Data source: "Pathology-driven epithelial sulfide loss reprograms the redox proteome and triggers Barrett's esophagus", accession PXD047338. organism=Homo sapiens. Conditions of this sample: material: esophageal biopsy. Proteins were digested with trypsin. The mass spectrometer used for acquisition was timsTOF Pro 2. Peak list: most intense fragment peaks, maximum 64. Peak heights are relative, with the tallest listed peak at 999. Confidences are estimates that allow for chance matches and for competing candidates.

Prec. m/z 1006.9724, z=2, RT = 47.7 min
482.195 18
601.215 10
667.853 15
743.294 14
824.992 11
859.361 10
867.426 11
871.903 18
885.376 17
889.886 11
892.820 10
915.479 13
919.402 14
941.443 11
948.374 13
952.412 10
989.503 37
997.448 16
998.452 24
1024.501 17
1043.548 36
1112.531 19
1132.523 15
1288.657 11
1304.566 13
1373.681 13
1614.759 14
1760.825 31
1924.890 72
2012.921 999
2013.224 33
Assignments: 1112.531 y_9+ | 482.195 b_6+ | 998.452 b_10+ | 1760.825 b_16+ | 997.448 y_8-H2O+ | 871.903 b_16-H2O++
Proposed peptide: [-17.0265]-QANGGAYQKPTKQEEFYA
Estimated probability: 60%
Other candidates: other (40%)